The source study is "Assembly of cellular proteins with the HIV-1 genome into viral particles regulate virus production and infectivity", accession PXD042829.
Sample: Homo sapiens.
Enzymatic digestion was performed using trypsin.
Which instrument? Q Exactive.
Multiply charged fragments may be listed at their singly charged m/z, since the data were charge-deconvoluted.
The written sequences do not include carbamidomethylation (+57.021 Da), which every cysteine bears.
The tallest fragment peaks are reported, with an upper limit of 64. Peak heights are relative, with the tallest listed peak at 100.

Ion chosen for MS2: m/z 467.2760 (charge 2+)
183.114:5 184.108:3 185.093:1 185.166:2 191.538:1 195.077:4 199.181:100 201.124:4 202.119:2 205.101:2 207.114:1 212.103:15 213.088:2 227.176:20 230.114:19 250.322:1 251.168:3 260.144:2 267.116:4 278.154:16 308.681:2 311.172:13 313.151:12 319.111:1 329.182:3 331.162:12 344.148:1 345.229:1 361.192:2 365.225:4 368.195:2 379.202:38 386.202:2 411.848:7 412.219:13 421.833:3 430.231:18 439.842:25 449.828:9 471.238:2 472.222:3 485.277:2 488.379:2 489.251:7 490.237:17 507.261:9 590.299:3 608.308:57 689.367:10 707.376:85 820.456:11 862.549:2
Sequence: LIVTQTMK [99%]
Formula: C41H76N10O12S
Backbone bonds with an ion: 6 of 7
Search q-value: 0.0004
Taxon: Bos taurus
Precursor neutral mass: 932.537 Da
Labelled peaks: a2+ (199.181) | y6+ (707.376) | y5+ (608.308) | y3+ (379.202) | b2+ (227.176) | internal TQ (230.114) | internal VTQT (430.231) | y4-NH3+ (490.237) | y2+ (278.154) | internal TQ-H2O (212.103) | internal VTQ-H2O (311.172) | internal TQT-H2O (313.151) | internal TQT (331.162) | y7+ (820.456) | y6-H2O+ (689.367) | y4+ (507.261) | y4-H2O+ (489.251) | internal VT-H2O (183.114) | internal VT (201.124) | y5-H2O+ (590.299) | internal VTQ (329.182) | y2-H2O+ (260.144) | y3-H2O+ (361.192) | internal TQ-CO (202.119)